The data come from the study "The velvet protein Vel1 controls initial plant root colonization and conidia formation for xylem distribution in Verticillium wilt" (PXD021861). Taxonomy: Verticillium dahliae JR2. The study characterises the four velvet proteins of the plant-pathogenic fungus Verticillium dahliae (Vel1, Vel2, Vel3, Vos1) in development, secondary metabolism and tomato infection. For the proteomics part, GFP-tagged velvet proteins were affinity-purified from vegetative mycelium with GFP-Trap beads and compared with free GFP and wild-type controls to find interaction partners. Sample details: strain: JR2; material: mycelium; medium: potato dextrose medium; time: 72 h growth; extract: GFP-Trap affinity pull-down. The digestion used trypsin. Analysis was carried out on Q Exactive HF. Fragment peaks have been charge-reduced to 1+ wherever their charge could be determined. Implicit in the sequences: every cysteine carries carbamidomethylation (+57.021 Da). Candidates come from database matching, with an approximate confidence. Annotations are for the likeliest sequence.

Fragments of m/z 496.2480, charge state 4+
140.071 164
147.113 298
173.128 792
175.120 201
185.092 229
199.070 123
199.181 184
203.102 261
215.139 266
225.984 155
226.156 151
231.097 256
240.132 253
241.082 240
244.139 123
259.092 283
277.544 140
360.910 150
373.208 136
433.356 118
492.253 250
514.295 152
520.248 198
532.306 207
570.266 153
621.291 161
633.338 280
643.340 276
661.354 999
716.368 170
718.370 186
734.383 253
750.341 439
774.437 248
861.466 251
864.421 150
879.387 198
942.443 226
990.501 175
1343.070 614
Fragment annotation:
m/z 147.113: y1
m/z 173.128: a2
m/z 203.102: internal ET-CO
m/z 231.097: internal ET
m/z 241.082: internal EE-H2O
m/z 244.139: b4-NH3^2+
m/z 259.092: internal EE
m/z 514.295: y4-H2O
m/z 520.248: internal SRFE
m/z 532.306: y4
m/z 633.338: b5
m/z 643.340: y5-H2O
m/z 661.354: y5
m/z 716.368: b6-H2O
m/z 734.383: b6
m/z 774.437: y6
m/z 861.466: y7
m/z 990.501: y8
ID: LSRFETEEESLEEQKK
Posterior probability: 99%
Modified residues: none
Calculated mass: 1980.9640 Da
Intensity explained: 54%
Source protein: Obg-like ATPase 1 (BJF96_g7614, A0A2J8BWH0)
Protein positions: 272-287
Measured neutral mass: 1980.963 Da